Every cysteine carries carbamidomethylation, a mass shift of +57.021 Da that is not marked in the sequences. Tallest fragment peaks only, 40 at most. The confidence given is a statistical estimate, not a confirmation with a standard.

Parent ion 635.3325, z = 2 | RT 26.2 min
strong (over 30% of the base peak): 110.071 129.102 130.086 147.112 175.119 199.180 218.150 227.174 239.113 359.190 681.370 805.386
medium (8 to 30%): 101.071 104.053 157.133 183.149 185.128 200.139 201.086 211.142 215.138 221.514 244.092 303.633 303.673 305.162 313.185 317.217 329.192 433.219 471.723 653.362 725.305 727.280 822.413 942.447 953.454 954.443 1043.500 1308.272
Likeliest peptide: LLTHNENMVAK (0.99)
Elemental formula: C54H92N16O17S; Calculated mass: 1268.6547 Da; Cleavages seen: 7 of 10; Source protein: Large ribosomal subunit protein uL1 (RPL10A, P62906); Location: 137-147; Organism: Homo sapiens; Precursor neutral mass: 1268.650 Da; Specificity: one end was not made by the enzyme
What each peak is: 129.102 (y1-18); 147.112 (y1); 218.150 (y2); 199.180 (a2); 110.071 (immonium H); 805.386 (y7); 130.086 (y1-17); 227.174 (b2); 239.113 (internal TH); 104.053 (immonium M); 317.217 (y3); 822.413 (b7); 200.139 (y2-18); 942.447 (y8); 953.454 (b8); 215.138 (internal LT); 1043.500 (y9); 244.092 (internal NE); 471.723 (y8^2)

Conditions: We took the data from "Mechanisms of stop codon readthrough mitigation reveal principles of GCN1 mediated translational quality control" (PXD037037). The study covers Caenorhabditis elegans and Homo sapiens. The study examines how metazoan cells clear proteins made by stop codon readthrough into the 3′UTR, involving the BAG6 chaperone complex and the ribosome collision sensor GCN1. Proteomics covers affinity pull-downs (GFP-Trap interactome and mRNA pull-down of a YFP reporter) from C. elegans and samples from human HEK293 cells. The proteins had been digested by trypsin. Mass spectrometer Q Exactive HF, fragmentation HCD.